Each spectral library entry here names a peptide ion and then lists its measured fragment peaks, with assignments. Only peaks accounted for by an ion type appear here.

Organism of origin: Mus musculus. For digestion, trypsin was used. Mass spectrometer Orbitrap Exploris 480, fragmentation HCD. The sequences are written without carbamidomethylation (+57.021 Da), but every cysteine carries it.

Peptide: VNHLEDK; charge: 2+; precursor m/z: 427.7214
110.071	100	imm(H)
129.102	70	y1-H2O
130.086	34	y1-NH3
147.113	37	y1
262.140	6	y2
321.169	8	y5++
334.149	4	b3-NH3
351.176	4	b3
373.176	5	y3-H2O
378.189	6	y6++
391.181	5	y3
504.268	7	y4
641.327	5	y5
755.365	4	y6
Confidence: secure, 99%